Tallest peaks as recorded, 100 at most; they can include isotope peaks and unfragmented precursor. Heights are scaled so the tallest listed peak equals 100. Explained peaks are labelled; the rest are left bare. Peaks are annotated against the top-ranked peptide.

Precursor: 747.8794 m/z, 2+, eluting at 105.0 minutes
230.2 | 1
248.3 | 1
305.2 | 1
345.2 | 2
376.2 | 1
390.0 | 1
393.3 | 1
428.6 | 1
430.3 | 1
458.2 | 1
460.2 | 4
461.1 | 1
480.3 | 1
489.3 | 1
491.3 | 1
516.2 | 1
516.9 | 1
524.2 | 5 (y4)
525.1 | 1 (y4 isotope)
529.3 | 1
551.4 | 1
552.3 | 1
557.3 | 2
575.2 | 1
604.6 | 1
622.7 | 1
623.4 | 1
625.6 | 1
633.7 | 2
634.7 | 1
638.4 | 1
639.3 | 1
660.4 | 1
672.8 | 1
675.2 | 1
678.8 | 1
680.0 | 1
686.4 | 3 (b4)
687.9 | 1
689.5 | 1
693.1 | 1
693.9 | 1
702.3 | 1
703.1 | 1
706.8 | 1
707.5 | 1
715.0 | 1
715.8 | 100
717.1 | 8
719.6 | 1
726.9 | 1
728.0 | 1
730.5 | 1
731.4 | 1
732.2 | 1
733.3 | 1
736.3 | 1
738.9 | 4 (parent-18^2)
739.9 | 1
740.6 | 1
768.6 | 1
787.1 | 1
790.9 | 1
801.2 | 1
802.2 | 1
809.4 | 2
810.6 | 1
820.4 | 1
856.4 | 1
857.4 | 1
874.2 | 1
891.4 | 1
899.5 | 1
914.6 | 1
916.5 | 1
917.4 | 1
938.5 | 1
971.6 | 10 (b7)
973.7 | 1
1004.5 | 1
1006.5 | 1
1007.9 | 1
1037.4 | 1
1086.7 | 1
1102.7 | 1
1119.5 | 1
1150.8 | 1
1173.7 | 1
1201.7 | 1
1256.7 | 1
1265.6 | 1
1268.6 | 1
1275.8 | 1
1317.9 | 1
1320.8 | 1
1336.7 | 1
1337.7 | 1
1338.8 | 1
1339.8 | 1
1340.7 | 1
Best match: [TMT6plex]-DLVEGLDMAM[Oxidation]R
Chance of being right: 0.45
Also possible: [TMT6plex]-DLVEGLDM[Oxidation]AMR, probability 0.45
Protein: CCT-theta (PAPYR_2880, A0ABQ8UNA1); Position in protein: 115-125; Taxon: Paratrimastix pyriformis

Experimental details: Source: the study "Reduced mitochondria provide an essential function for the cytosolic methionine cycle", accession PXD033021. Origin (species): Paratrimastix pyriformis. Conditions of this sample: material: cells; tmt channels: differential centrifugation subcellular fractions (LOPIT). Enzyme used for proteolysis: trypsin. The mass spectrometer used was Orbitrap Fusion, with CID as the fragmentation method. Expect fragment mass errors of up to 0.5 m/z.